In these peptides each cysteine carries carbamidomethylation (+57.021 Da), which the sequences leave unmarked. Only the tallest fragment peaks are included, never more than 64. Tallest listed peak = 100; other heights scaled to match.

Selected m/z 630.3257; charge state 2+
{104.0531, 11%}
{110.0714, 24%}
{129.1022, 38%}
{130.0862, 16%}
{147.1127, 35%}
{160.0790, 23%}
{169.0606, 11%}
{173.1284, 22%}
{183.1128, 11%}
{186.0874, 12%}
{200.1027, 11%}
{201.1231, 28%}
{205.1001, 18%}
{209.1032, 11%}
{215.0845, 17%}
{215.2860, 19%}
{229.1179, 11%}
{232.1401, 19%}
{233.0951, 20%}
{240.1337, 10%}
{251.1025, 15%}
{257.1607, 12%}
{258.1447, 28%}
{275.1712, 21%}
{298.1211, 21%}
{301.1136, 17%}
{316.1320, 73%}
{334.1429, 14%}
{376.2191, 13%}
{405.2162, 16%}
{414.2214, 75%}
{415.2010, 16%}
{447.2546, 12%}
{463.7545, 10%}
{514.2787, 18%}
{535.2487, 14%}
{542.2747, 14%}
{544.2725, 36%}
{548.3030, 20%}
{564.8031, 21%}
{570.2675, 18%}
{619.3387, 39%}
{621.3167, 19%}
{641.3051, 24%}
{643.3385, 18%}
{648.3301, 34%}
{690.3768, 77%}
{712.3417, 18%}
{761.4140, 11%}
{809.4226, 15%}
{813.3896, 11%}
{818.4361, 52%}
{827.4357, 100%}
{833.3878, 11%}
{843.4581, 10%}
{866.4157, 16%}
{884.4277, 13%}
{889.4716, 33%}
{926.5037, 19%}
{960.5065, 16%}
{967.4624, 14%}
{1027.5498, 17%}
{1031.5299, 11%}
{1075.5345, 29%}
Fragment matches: {"M immonium": 104.05, "H immonium": 110.07, "y1-H2O": 129.10, "y1-NH3": 130.09, "y1": 147.11, "internal TV-CO": 173.13, "internal TV-H2O": 183.11, "internal TV": 201.12, "a2": 205.10, "internal HA": 209.10, "b2-H2O": 215.08, "b2": 233.10, "y2-H2O": 257.16, "y2-NH3": 258.14, "y2": 275.17, "b3-H2O": 316.13, "b3": 334.14, "y3": 376.22, "y8-H2O++": 405.22, "y8++": 414.22, "b4-H2O": 415.20, "y4": 447.25, "y9++": 463.75, "y10++": 514.28, "a5": 542.27, "y5": 548.30, "y11++": 564.80, "b5": 570.27, "y6": 619.34, "prec-H2O++": 621.32, "b6": 641.31, "y7": 690.38, "b7": 712.34, "y8-H2O": 809.42, "b8": 813.39, "y8": 827.44, "b9-H2O": 866.42, "b9": 884.43, "y9": 926.50, "b10-H2O": 967.46, "y10": 1027.55}
Proposed peptides:
#1 MTTVHAATATQK	high
Modifications: none | Chemical formula: C52H90N16O18S | Explained intensity: 69% | Peptide ends: one end was not made by the enzyme

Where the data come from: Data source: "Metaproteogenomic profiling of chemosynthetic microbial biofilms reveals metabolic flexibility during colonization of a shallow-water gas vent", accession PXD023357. Experimental condition: organism: microbial mat metagenome (Epsilon- and Gammaproteobacteria); material: filamentous microbial biofilm; setting: shallow-water marine gas vent, about 3 m depth; extract: total protein, Laemmli buffer and urea, in-gel trypsin digest; method: label-free nanoLC-MS/MS, C18, Q Exactive HF, data-dependent acquisition. Enzyme used for proteolysis: trypsin.